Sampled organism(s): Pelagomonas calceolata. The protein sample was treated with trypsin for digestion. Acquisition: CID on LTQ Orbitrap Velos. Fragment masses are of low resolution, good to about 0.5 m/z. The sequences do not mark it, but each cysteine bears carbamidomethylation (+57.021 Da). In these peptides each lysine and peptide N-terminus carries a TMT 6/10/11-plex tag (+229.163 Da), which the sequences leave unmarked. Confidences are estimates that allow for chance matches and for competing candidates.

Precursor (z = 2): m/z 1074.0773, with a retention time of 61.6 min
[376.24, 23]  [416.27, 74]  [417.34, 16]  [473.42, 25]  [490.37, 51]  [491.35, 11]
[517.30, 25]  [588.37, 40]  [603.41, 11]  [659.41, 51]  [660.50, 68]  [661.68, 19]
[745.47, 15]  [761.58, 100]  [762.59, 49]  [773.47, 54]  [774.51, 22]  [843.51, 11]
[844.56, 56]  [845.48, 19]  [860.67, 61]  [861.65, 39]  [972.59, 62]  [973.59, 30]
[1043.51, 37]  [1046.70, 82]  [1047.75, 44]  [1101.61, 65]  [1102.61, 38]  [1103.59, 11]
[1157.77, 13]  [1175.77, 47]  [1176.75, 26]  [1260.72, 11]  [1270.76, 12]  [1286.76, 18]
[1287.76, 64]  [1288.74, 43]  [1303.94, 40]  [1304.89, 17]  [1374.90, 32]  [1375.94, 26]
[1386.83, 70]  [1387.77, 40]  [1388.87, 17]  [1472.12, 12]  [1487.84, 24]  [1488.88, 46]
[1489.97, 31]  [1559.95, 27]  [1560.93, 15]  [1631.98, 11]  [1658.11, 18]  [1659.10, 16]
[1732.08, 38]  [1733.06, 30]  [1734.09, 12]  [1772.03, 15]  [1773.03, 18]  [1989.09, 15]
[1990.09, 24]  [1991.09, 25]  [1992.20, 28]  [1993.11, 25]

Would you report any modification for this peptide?
No reportable modification.

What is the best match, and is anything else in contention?
ADTAANAQEWVTGLNK
Confidence: 99%

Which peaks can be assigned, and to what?
y1 +K	376.24
y2 +N	490.37
y3 +L	603.41
y4 +G	660.50
y5 +T	761.58
y6 +V	860.67
y7 +W	1046.70
y8 +E	1175.77
y9 +Q	1303.94
y10 +A	1374.90
y11 +N	1488.88
y12 +A	1559.95
y14 +TA	1732.08
b2 +AD	416.27
b3 +T	517.30
b4 +A	588.37
b5 +A	659.41
b6 +N	773.47
b7 +A	844.56
b8 +Q	972.59
b9 +E	1101.61
b10 +W	1287.76
b11 +V	1386.83
b12 +T	1487.84
b15 +GLN	1772.03
y2-NH3	473.42
y6-NH3	843.51
y8-H2O	1157.77
y9-NH3	1286.76
b10-NH3	1270.76
a6	745.47
b2 13C	417.34
y2 13C	491.35
y4 13C	661.68
y5 13C	762.59
b6 13C	774.51
b7 13C	845.48
y6 13C	861.65
b8 13C	973.59
y7 13C	1047.75
b9 13C	1102.61
y8 13C	1176.75
b10 13C	1288.74
y9 13C	1304.89
y10 13C	1375.94
b11 13C	1387.77
y11 13C	1489.97
y12 13C	1560.93
y14 13C	1733.06
b15 13C	1773.03

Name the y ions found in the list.
y1, y2, y3, y4, y5, y6, y7, y8, y9, y10, y11, y12 and y14.